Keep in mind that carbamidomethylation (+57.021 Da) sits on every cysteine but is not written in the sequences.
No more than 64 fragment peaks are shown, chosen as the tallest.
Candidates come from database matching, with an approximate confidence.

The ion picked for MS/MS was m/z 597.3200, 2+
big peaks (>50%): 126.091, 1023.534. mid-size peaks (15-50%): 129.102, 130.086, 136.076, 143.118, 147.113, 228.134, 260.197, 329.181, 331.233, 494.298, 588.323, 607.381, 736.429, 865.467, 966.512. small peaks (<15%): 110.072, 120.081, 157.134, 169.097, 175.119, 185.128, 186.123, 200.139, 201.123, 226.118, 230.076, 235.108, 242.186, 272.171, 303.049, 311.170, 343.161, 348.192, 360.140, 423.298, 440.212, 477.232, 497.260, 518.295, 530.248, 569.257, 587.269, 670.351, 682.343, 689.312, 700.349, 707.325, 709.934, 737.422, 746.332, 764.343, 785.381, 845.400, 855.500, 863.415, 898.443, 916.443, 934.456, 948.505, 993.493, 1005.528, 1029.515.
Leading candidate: [Acetyl]-KGTEELYAIK
Estimated probability: 90%
Calculated monoisotopic mass: 1192.6340 Da; Mass error: -7.1 ppm; Matched intensity: 69%; Cleavages seen: 9 of 9; Organism: Homo sapiens; Neutral mass: 1192.625 Da; Residues whose order the peaks leave open: none
Assigned peaks: 129.102 = y1-H2O; 130.086 = y1-NH3; 136.076 = imm Y; 143.118 = a1; 147.113 = y1; 157.134 = int AI-CO; 185.128 = int AI; 200.139 = a2; 228.134 = b2; 235.108 = int YA; 242.186 = y2-H2O; 260.197 = y2; 311.170 = b3-H2O; 329.181 = b3; 331.233 = y3; 348.192 = int LYA; 360.140 = int TEE; 440.212 = b4-H2O; 477.232 = int ELYA; 494.298 = y4; 569.257 = b5-H2O; 587.269 = b5; 588.323 = p-H2O^2+; 607.381 = y5; 682.343 = b6-H2O; 700.349 = b6; 736.429 = y6; 845.400 = b7-H2O; 863.415 = b7; 865.467 = y7; 916.443 = b8-H2O; 934.456 = b8; 948.505 = y8-H2O; 966.512 = y8; 1005.528 = y9-H2O; 1023.534 = y9; 1029.515 = b9-H2O

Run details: Organism(s): Homo sapiens. Enzymatic digestion was performed using trypsin. Fragmentation was carried out by HCD.